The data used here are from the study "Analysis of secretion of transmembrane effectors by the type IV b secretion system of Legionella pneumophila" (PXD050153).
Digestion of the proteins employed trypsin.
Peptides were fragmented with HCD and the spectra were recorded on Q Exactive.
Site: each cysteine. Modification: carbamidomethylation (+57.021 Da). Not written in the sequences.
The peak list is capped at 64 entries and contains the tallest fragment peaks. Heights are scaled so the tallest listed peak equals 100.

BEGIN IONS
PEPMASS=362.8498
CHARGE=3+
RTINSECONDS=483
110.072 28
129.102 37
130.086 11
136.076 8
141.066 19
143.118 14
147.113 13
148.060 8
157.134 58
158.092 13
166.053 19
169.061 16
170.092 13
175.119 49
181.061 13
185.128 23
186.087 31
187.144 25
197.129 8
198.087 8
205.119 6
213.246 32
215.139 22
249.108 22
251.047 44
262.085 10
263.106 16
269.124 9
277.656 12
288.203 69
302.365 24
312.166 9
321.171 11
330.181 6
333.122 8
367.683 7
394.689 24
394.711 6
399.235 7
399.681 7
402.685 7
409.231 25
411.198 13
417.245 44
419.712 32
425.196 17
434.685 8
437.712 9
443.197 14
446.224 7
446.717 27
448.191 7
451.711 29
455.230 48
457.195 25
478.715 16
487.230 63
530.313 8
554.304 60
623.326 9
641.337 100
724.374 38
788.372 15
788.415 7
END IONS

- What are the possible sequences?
  IANM[Oxidation]SHEIR (0.99)

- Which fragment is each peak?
  y5+: 641.34
y2+: 288.20
y8++: 487.23
y4+: 554.30
a2+: 157.13
y1+: 175.12
y8-CH4SO++: 455.23
y3+: 417.25
y6-CH4SO+: 724.37
y7-CH4SO++: 419.71
int(AN): 186.09
y7++: 451.71
imm H: 110.07
y6++: 394.69
b2+: 185.13
y8-NH3++: 478.72
y6+: 788.37
y7-NH3++: 443.20
y1-NH3+: 158.09
y4++: 277.66
y5++: 321.17
int(NM[Oxidation]): 262.09
y5-H2O+: 623.33
y5-H2O++: 312.17
int(ANM[Oxidation]): 333.12
y3-H2O+: 399.24